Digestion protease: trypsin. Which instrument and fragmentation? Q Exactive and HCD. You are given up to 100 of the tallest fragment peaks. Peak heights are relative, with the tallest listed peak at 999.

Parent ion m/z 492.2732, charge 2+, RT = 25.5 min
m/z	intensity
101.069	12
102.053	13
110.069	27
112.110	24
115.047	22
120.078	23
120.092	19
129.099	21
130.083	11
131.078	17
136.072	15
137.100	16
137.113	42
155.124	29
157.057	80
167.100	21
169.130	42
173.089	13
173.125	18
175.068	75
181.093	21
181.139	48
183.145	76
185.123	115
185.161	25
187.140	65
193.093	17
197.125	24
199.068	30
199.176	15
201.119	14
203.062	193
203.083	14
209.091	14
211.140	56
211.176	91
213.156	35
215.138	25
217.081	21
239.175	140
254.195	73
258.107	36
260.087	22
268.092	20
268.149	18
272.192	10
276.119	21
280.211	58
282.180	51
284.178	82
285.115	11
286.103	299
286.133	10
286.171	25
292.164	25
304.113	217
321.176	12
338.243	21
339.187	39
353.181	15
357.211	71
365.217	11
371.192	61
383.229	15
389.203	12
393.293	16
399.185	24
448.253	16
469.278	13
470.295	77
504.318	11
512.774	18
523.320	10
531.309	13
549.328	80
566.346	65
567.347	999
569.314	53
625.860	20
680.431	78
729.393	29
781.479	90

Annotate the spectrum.
* 286.17 = y2
* 357.21 = y3
* 470.30 = y4
* 567.35 = y5
* 284.18 = y5++
* 680.43 = y6
* 781.48 = y7
* 304.11 = b3
* 286.10 = b3-H2O
* 399.19 = b4-H2O
* 276.12 = a3
* 215.14 = internal TL
* 217.08 = internal DT
* 282.18 = internal PLA
* 383.23 = internal PLAT

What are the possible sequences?
SDTLPLATR[Label:13C(6)15N(4)]
Confidence in the match: 0.99

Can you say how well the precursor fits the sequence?
Calculation gives m/z 492.2734, hence an error of -0.4 ppm.

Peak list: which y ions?
y2, y3, y4, y5, y6 and y7.

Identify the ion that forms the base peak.
m/z 567.347 is labelled y5, which refers to the last 5 residues (PLATR), charge 1+.

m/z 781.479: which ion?
m/z 781.479 is assigned as y7, that is, the last 7 residues (TLPLATR), charge 1+.